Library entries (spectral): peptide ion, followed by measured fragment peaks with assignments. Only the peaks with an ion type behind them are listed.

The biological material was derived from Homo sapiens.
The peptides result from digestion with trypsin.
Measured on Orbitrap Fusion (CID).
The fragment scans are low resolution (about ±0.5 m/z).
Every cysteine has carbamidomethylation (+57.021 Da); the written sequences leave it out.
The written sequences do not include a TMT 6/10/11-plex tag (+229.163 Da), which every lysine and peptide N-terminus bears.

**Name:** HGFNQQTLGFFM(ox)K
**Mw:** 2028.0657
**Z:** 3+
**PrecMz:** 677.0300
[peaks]
376.31   87 = y1
377.24   15 = y1 iso1
471.53   22 = b6++
512.95   74 = b7-H2O++
521.99   29 = b7++
523.33   31 = y2
569.52   54 = b8-H2O++
578.52   23 = b8++
606.90   100 = b9++
670.33   23 = y3
754.00   41 = b11++
987.48   13 = y6
ID confidence: 0.99

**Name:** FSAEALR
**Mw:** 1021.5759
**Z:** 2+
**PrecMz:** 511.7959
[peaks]
175.15   28 = y1
271.22   8 = y2-NH3 or y5-H2O++
342.14   7 = y3-NH3
349.21   8 = a1
359.26   75 = y3
360.33   9 = y3 iso1
377.23   21 = b1
502.99   63 = prec-H2O++
535.31   12 = b3
559.25   10 = y5
636.30   10 = a4
646.32   33 = y6
664.29   100 = b4
665.41   15 = b4 iso1
735.26   93 = b5
736.39   13 = b5 iso1
848.51   67 = b6
ID confidence: 0.98

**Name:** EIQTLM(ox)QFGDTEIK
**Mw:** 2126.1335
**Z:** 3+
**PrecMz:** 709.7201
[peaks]
376.37   60 = y1
377.39   10 = y1 iso1
489.50   100 = y2
490.53   24 = y2 iso1
545.45   13 = b7++
600.42   14 = b3 or y3-H2O
619.21   98 = b8++
647.43   10 = b9++
657.45   8 = y9++
696.06   14 = b10-H2O++
719.37   10 = y4
755.72   62 = b11++
814.38   29 = b5
815.42   12 = b5 iso1
820.23   72 = b12++
834.38   7 = y5
891.38   18 = y6
892.43   7 = y6 iso1
ID confidence: 0.99

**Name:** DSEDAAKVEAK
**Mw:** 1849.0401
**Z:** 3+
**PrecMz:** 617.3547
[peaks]
345.25   5 = b1
376.30   8 = y1
447.29   12 = y2
517.08   8 = y5++
552.48   5 = y6++
558.40   4 = y3-H2O
561.12   17 = b3
576.36   10 = y3
588.15   100 = y7++ or b7++
637.95   10 = b8++
645.54   9 = y8++
676.30   36 = b4
677.46   4 = b4 iso1
702.42   21 = b9++
737.94   7 = b10++
753.46   15 = y10++
ID confidence: 0.99